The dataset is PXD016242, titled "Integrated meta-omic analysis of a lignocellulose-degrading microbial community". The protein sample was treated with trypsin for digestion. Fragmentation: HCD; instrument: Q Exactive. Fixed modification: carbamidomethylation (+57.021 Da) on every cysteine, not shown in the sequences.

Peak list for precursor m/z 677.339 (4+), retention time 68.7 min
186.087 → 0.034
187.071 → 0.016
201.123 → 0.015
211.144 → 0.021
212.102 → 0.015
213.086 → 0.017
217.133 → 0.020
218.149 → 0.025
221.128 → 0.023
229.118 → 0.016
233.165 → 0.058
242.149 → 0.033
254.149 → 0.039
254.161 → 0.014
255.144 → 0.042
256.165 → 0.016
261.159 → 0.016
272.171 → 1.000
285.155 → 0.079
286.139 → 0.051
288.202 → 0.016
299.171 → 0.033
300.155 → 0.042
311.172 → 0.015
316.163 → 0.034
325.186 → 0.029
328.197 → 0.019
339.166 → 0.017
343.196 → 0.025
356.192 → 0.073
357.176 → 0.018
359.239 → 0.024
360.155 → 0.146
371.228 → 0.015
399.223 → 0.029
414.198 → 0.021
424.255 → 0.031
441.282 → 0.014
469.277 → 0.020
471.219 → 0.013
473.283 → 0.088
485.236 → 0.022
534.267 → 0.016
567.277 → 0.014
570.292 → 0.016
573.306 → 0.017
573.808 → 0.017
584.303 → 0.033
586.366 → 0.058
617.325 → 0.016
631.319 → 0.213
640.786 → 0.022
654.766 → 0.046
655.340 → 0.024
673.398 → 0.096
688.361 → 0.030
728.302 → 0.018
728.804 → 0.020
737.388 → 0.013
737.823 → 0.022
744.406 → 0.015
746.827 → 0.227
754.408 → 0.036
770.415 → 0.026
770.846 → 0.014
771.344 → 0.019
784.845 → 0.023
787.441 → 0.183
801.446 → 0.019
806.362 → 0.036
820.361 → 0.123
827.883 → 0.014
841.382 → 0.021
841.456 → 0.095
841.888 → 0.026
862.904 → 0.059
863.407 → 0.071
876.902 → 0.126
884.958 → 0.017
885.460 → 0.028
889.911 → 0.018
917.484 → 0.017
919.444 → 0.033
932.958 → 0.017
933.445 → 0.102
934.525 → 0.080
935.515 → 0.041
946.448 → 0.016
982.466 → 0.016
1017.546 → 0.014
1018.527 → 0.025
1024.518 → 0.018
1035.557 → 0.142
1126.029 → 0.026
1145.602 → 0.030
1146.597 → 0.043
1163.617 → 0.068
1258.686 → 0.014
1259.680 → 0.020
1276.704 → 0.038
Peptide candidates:
  AIASLVSDEELNPDFILPLPFDPR and a calcium ion in place of two protons (+37.947 Da), position not fixed by the fragments, probability 0.40
  other, probability 0.60
Marked peaks: 272.171 = y2; 631.319 = y5; 360.155 = int. PDF; 841.456 = y7; 255.144 = y2-NH3; 316.163 = y5++; 325.186 = b4-H2O; 1126.029 = y19++; 343.196 = b4; 357.176 = int. ELN; 339.166 = int. ELN-H2O; 570.292 = int. PLPFD; 256.165 = b3; 534.267 = y4; 744.406 = y6; 371.228 = int. ASLV; 254.161 = y2-H2O